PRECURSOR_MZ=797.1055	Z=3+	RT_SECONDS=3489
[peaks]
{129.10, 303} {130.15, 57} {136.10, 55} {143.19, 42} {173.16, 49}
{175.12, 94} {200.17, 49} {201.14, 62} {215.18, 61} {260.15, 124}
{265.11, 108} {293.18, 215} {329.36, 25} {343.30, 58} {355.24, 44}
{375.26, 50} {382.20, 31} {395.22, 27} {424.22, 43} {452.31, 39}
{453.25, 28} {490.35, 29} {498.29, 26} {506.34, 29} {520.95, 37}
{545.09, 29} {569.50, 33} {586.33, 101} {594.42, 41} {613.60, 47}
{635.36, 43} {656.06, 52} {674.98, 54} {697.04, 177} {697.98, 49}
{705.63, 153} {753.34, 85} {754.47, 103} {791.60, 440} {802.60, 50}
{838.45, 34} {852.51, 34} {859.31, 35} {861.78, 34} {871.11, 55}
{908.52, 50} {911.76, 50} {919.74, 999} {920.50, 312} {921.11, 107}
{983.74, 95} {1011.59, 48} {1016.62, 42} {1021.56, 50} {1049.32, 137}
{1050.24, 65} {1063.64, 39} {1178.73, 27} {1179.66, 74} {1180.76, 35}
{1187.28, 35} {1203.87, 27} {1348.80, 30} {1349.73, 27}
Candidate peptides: {"EYMKPHVRPIMQELLHIVR": 0.99}
Modified residues: none
Error: +1.0 ppm
Backbone bonds with an ion: 9 of 18
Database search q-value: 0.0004
Protein match: Importin-8 (IPO8, O15397)
Protein's organism: Homo sapiens
Precursor neutral mass: 2388.295 Da
Peaks accounted for: imm(Y) 136.10; y1 175.12; a2 265.11; b2 293.18; b3 424.22; y4-H2O 506.34; y11^2+ 674.98; y12^2+ 753.34; y18^3+ 754.47; y13^2+ 802.60; y14^2+ 871.11; y15^2+ 919.74; y16^2+ 983.74; y17^2+ 1049.32; y11 1348.80; y11 isotope 1349.73

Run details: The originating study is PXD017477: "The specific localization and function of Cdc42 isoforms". The sample was prepared from Homo sapiens. The study asks whether the two splice isoforms of CDC42, the ubiquitous (CDC42u) and the brain isoform (CDC42b), bind different partners. GFP-tagged constitutively active forms of each isoform, and a GFP-only control, were expressed in HEK cells and pulled down with GFP-Trap beads. Co-precipitated proteins were identified by LC-MS/MS with 4 replicates per condition. Recorded for this sample: strain: HEK; material: cell lysate; extract: GFP-Trap immunoprecipitation, on-bead trypsin/LysC digest; time: 2 days after transfection. The digest was prepared with trypsin. Precursors were fragmented using HCD; instrument: Orbitrap Fusion. Fragment masses are of low resolution, good to about 0.5 m/z.